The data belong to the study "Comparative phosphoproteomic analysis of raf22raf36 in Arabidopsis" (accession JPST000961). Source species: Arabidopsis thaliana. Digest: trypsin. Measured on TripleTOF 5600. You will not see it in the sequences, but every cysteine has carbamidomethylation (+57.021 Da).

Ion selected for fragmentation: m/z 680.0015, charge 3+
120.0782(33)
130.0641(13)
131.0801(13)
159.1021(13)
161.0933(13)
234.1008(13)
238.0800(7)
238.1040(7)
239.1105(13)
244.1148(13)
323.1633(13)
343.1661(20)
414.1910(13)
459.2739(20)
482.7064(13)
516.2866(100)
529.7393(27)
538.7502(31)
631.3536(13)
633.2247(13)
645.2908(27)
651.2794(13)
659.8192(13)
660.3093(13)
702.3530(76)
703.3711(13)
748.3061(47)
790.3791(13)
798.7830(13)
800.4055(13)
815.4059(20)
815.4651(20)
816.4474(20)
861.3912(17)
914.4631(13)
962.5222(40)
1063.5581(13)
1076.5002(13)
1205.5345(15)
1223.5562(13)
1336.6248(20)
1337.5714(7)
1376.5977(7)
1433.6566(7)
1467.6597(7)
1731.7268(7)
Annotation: 459.2739 y4; 516.2866 y5; 815.4651 y7; 962.5222 y8; 1063.5581 y9; 703.3711 y12(2+); 748.3061 b7; 861.3912 b8; 1076.5002 b10; 538.7502 b10(2+); 1223.5562 b11; 1336.6248 b12; 790.3791 b14(2+); 343.1661 y3-17; 529.7393 b10-18(2+); 1205.5345 b11-18; 659.8192 b12-18(2+); 660.3093 b12-17(2+); 120.0782 F immonium
Proposed peptides: {"GHHETADINTFLWGVANR": "99%"}
Mods: none | Calculated mass: 2036.9817 Da | Mass error: +0.5 ppm | Explained intensity: 55% | Bonds covered: 9 of 17 | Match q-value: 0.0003 | Measured neutral mass: 2036.983 Da | Termini: one end was not made by the enzyme | Residues the ladder does not order: G1-A6, V15-R18